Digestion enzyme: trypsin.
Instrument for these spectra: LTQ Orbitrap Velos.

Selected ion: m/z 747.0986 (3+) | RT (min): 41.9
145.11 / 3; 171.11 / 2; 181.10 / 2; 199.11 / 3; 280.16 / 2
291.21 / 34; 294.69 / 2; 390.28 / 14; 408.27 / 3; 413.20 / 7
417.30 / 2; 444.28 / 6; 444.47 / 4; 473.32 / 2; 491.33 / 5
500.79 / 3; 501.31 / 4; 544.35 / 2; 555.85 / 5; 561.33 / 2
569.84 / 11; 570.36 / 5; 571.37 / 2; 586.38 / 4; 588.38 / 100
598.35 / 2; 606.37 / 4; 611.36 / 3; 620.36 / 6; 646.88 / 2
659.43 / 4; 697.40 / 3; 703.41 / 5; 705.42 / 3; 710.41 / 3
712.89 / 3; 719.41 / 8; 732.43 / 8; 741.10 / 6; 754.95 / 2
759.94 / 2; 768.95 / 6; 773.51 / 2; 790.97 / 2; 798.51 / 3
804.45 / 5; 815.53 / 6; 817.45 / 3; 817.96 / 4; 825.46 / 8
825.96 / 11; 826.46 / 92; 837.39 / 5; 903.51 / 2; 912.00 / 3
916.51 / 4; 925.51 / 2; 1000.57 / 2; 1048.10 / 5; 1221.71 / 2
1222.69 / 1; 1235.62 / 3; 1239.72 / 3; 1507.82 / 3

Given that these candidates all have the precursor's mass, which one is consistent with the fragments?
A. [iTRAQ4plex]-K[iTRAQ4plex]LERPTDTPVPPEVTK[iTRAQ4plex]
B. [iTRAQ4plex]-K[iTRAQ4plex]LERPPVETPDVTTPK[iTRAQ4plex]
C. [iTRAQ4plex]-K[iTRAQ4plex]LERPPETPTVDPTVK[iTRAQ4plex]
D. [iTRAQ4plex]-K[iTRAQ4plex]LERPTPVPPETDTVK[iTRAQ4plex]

C
b and y ions matched in the spectrum: 10 for A, 10 for B, 22 for C and 14 for D.

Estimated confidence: firm
Peak labels:
291.21 y1+
390.28 y2+
491.33 y3+
588.38 y4+
294.69 y4++
703.41 y5+
903.51 y7+
1000.57 y8+
500.79 y8++
712.89 y12++
912.00 y15++
417.30 b1+
659.43 b3+
815.53 b4+
408.27 b4++
569.84 b7++
1239.72 b8+
620.36 b8++
719.41 b10++
768.95 b11++
826.46 b12++
925.51 b14++
473.32 y3-H2O+
798.51 b4-NH3+
561.33 b7-NH3++
1221.71 b8-H2O+
1222.69 b8-NH3+
611.36 b8-H2O++
710.41 b10-H2O++
759.94 b11-H2O++
817.45 b12-H2O++
817.96 b12-NH3++
916.51 b14-H2O++
741.10 prec-H2O+++
171.11 internal TP-CO
181.10 internal TP-H2O
199.11 internal TP
413.20 internal PTVD
145.11 intact tag